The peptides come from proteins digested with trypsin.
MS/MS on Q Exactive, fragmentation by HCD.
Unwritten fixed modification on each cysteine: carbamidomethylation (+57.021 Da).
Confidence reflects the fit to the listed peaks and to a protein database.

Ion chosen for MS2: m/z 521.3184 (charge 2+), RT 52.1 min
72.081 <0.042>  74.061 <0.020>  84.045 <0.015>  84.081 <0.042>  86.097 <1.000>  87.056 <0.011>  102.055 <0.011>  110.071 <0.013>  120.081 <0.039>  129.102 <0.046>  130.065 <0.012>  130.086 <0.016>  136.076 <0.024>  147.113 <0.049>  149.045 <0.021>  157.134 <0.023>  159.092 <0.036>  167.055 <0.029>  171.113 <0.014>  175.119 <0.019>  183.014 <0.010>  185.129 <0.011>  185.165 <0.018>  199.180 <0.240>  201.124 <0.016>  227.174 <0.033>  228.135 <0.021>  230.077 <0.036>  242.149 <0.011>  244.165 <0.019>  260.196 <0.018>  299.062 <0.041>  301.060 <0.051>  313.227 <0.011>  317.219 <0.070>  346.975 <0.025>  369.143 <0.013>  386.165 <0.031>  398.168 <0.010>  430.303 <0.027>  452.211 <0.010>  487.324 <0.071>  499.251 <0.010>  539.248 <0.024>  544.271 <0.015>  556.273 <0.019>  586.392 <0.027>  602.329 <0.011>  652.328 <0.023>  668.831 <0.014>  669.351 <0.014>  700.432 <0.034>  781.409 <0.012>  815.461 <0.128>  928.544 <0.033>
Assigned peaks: 86.097 (immonium L/I), 199.180 (a2), 815.461 (y8), 487.324 (y5), 317.219 (y3), 147.113 (y1), 129.102 (y1-H2O), 84.081 (immonium K-NH3), 72.081 (immonium V), 230.077 (DN internal), 700.432 (y7), 227.174 (b2), 928.544 (y9), 386.165 (DNVG internal), 586.392 (y6), 430.303 (y4), 228.135 (GLG internal), 244.165 (y5 2+), 260.196 (y2), 130.086 (y1-NH3), 171.113 (GL internal), 87.056 (immonium N)
ID: IIDNVGLGLK
Probability: 99%
Modified residues: none | Precursor error: -0.7 ppm | Explained intensity: 76% | Cleavages seen: 9 of 9 | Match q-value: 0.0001 | Residues whose order the peaks leave open: none